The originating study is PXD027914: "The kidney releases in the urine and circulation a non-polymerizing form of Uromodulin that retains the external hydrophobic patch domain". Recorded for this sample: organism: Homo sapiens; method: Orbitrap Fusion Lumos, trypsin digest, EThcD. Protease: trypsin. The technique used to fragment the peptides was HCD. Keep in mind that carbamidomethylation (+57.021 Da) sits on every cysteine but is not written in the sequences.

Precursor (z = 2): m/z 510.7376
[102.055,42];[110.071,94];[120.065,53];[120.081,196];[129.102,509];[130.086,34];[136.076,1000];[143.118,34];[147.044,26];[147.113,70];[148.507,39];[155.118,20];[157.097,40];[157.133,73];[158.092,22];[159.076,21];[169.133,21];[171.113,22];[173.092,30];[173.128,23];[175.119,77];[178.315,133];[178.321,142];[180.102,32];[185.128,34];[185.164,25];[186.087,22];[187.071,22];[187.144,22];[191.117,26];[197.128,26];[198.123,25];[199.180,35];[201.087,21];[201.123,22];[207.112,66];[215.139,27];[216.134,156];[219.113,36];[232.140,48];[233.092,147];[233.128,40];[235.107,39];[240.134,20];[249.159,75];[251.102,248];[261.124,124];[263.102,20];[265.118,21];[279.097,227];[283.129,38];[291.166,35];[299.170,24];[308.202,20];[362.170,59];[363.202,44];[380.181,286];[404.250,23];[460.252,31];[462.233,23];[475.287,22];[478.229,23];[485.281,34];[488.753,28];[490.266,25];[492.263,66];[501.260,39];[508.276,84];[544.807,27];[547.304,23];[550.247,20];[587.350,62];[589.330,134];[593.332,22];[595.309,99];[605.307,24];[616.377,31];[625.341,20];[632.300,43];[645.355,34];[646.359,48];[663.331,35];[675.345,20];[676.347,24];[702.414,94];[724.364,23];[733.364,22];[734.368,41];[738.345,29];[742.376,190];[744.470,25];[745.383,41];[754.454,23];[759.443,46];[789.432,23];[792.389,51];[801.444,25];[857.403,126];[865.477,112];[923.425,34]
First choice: YDFSKPYT
Est. probability: 0.99
Not ruled out: none
Formula: C49H65N9O15; Precursor mass error: +0.6 ppm; Matched intensity: 49%; Bonds covered: 7 of 7; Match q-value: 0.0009; Observed mass: 1019.461 Da; Stretches of unproven order: none
Peak labels: 102.06 y1-H2O | 120.07 y1 | 120.08 immonium F | 136.08 immonium Y | 198.12 int. SK-H2O | 207.11 int. FS-CO | 216.13 int. SK | 233.13 int. PY-CO | 235.11 int. FS | 251.10 a2 | 261.12 int. PY | 263.10 int. DF | 265.12 y2-H2O | 279.10 b2 | 283.13 y2 | 362.17 y3-H2O | 363.20 int. FSK | 380.18 y3 | 460.25 int. FSKP | 478.23 int. DFSK | 490.27 y4-H2O | 508.28 y4 | 595.31 y5 | 724.36 y6-H2O | 738.35 b6 | 742.38 y6 | 857.40 y7